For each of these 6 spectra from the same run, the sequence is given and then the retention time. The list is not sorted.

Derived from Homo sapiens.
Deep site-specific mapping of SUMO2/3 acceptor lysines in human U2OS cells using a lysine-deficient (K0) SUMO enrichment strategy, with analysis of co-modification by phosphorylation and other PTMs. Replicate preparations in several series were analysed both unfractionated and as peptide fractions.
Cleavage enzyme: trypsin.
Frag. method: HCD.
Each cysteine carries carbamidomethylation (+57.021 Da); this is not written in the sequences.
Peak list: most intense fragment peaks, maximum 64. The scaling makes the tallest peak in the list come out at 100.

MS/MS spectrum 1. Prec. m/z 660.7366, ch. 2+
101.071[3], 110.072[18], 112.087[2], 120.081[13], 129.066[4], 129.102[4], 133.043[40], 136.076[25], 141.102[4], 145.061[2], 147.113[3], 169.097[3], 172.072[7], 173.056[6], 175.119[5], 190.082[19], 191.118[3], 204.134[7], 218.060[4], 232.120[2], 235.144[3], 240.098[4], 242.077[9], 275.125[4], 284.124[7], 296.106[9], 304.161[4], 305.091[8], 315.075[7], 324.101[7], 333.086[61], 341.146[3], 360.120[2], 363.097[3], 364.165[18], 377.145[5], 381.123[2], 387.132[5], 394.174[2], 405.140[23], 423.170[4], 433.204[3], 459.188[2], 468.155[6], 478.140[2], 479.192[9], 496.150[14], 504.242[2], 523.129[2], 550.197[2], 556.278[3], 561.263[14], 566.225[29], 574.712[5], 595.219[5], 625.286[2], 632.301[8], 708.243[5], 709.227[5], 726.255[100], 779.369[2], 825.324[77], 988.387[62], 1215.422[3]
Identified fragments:
ion	m/z
y1	147.113
y2	204.134
y3	364.165
y4	479.192
y5	566.225
y6	726.255
y7	825.324
y8	988.387
y9^2+	574.712
b2	173.056
b3	333.086
b4	496.150
b5	595.219
y1-H2O	129.102
y6-H2O	708.243
y6-NH3	709.227
b3-H2O	315.075
b4-H2O	478.140
a2	145.061
a3	305.091
a4	468.155
int(GC)	218.060
int(CY-CO)	296.106
int(CY)	324.101
int(CSD)	363.097
int(GCY)	381.123
int(CYV)	423.170
int(CSDC)	523.129
imm. C(cam)	133.043
imm. Y	136.076
Top hit: DGCYVCSDCGK
P(correct): 0.99
Recorded at 17.4 min

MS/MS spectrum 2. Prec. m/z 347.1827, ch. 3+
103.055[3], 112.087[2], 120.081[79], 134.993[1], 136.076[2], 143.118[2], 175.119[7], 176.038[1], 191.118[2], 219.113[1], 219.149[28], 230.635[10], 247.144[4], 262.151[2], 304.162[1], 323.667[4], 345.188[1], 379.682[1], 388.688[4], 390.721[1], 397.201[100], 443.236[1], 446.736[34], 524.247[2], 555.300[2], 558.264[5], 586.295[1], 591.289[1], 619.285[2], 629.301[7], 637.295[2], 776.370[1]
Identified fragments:
ion	m/z
y1	175.119
y2	304.162
y3^2+	230.635
y5^2+	323.667
y6^2+	397.201
y7^2+	446.736
b2	247.144
y3-NH3	443.236
y4-NH3	558.264
y5-NH3	629.301
y6-NH3	776.370
y6-NH3^2+	388.688
a2	219.149
int(FA-CO)	191.118
int(FA)	219.113
imm. R-NH3	112.087
imm. F	120.081
Top hit: FVFADRER
P(correct): 0.99
Recorded at 32.7 min

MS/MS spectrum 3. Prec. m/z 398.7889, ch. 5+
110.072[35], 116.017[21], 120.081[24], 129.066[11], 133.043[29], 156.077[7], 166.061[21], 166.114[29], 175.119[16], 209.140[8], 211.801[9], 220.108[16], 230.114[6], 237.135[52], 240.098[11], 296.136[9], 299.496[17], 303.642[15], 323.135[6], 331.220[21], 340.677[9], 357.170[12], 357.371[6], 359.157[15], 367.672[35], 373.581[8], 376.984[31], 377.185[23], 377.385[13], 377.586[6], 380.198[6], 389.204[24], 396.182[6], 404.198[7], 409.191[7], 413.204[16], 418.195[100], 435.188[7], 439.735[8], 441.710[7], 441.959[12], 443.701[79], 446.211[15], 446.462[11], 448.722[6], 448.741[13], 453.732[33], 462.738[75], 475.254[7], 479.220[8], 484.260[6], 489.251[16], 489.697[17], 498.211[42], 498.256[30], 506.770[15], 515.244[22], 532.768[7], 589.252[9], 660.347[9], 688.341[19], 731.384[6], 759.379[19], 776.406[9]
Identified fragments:
ion	m/z
y1	175.119
y2	331.220
y2^2+	166.114
y4^2+	303.642
y5^2+	367.672
y6^2+	418.195
y7^2+	498.211
b2	237.135
b6^2+	340.677
b7^2+	389.204
b8^2+	462.738
b9^2+	498.256
y4-NH3	589.252
y5-NH3^2+	359.157
y6-H2O^2+	409.191
y7-NH3^2+	489.697
b7-H2O^2+	380.198
b8-H2O^2+	453.732
b9-H2O^2+	489.251
a2	209.140
int(TQ)	230.114
int(HTG)	296.136
imm. H	110.072
imm. F	120.081
imm. C(cam)	133.043
Top hit: VHTGERPFACTQCDRR
P(correct): 0.99
Recorded at 13.0 min

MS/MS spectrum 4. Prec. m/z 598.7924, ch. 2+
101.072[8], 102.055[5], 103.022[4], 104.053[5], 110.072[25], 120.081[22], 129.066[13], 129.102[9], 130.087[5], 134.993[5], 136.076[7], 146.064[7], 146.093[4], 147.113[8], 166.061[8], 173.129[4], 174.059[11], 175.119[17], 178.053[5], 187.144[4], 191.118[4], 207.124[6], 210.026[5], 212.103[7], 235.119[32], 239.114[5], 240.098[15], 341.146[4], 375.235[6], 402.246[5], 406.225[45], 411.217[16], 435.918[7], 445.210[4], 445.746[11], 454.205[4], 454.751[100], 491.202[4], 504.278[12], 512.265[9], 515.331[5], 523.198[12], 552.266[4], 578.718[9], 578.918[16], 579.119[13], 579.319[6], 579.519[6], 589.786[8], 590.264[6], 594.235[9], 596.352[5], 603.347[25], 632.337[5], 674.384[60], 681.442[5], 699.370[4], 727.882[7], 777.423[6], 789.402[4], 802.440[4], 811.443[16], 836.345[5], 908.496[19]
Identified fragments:
ion	m/z
y1	175.119
y3	375.235
y4	504.278
y5	603.347
y6	674.384
y7	811.443
y7^2+	406.225
y8	908.496
y8^2+	454.751
y9^2+	512.265
b1	174.059
b4	523.198
b5	594.235
y8-H2O^2+	445.746
a1	146.064
precursor-H2O^2+	589.786
int(PH-CO)	207.124
int(PH)	235.119
imm. E	102.055
imm. M	104.053
imm. H	110.072
Top hit: (+42.01)-MDPHAVEISR
P(correct): 0.99
Recorded at 59.5 min

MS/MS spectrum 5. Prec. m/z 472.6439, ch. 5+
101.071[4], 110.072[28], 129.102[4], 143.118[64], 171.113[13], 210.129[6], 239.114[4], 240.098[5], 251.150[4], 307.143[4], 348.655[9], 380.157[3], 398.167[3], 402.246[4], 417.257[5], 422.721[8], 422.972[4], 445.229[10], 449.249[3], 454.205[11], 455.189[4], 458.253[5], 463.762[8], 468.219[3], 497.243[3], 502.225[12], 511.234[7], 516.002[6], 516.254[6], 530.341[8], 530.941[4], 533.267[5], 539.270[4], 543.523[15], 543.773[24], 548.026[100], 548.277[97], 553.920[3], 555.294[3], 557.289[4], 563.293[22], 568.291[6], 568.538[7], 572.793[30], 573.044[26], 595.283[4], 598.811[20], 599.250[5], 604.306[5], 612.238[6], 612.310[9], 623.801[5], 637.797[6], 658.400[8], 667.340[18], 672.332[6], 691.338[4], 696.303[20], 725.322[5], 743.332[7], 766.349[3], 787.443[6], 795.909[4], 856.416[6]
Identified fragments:
ion	m/z
y3	417.257
y4	530.341
y5	658.400
y6	787.443
y7^2+	458.253
y9^2+	555.294
y10^2+	598.811
y11^2+	667.340
y11^3+	445.229
y14^2+	795.909
y14^3+	530.941
y15^3+	563.293
b2	171.113
b6	672.332
y1-H2O	129.102
y7-H2O^2+	449.249
a2	143.118
int(SREE)	502.225
imm. Q	101.071
imm. H	110.072
Top hit: AVSREEPGSLHSGHQEQLNRK
P(correct): 0.99
Recorded at 12.0 min

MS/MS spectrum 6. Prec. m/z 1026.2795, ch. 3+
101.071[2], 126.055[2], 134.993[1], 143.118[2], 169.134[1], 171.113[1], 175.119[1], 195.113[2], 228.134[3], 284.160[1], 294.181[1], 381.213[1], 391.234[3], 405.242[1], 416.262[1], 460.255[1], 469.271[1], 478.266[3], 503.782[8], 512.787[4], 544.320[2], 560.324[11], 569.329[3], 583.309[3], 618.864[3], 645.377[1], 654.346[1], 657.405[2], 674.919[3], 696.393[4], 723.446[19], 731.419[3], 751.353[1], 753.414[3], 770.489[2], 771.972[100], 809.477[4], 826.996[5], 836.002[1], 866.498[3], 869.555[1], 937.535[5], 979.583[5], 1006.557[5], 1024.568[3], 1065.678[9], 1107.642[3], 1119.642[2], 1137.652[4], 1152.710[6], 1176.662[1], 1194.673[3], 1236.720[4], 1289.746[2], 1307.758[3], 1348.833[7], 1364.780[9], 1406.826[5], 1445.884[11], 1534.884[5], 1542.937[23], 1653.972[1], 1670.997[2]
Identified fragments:
ion	m/z
y1	175.119
y4	416.262
y5	544.320
y6	657.405
y7	770.489
y8	869.555
y10	1065.678
y11	1152.710
y13	1348.833
y13^2+	674.919
y14	1445.884
y14^2+	723.446
y15	1542.937
y15^2+	771.972
y16	1670.997
y16^2+	836.002
b2	171.113
b7	654.346
b8	753.414
b9	866.498
b10	979.583
b11	1107.642
b12	1194.673
b13	1307.758
b14	1406.826
b15	1534.884
y16-NH3	1653.972
y16-H2O^2+	826.996
b12-H2O	1176.662
b13-H2O	1289.746
a2	143.118
int(PP)	195.113
int(VQ)	228.134
int(PVS)	284.160
int(VPP)	294.181
int(VPPS)	381.213
int(PPPV)	391.234
int(PPPVS)	478.266
int(PPSTTV)	583.309
imm. Q	101.071
Top hit: AVPPSTTVLLQSLVQPPPVSPVVLIQGAIR
P(correct): 0.99
Recorded at 139.3 min